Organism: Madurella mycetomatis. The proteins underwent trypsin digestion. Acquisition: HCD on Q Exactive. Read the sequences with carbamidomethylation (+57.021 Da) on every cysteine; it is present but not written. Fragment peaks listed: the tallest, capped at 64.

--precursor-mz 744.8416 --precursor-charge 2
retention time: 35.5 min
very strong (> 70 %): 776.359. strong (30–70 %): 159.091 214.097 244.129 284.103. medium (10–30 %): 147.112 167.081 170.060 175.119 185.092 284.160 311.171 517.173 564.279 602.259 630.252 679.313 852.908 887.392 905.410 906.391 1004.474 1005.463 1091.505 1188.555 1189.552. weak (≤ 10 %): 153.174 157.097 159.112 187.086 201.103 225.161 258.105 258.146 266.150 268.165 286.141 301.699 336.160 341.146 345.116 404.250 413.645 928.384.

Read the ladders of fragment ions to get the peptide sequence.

For precursor m/z 744.8416 and charge 2+: neutral mass 1487.669 Da.

The y ions, taken from the C-terminus, build up from water plus a proton (19.018):
y1 147.112: +128.094 = K
y 404.250: +257.138 = a gap, perhaps E + K, or R + T
y 564.279: +160.029 = C(+57.02)
y 679.313: +115.034 = D
y 776.359: +97.046 = P
y 905.410: +129.051 = E
y 1004.474: +99.064 = V
y 1091.505: +87.031 = S
y 1188.555: +97.050 = P
From the last y ion to the intact peptide (MH+): 300.12 = a gap, perhaps H + Y, or N + W

From these steps alone: [300.12 Da]PSVEPDC[257.138 Da]K.

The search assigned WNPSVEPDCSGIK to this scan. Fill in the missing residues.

300.12: WN, 300.122 by calculation
257.138: SGI, 257.138 by calculation
Its calculated mass is 1487.671 Da, and the precursor gives 1487.669.

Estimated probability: 0.99
Labelled peaks: y1 147.112, y4 404.250, y5 564.279, y6 679.313, y7 776.359, y8 905.410, y9 1004.474, y10 1091.505, y11 1188.555, y8-H2O 887.392, b2-NH3 284.103, int PS-CO 157.097, int PS-H2O 167.081, int PS 185.092, int SGI 258.146, int PSV-H2O 266.150, int PSV 284.160, int PDCSG 517.173, int PDCSGI 630.252, imm W 159.091, y11 13C 1189.552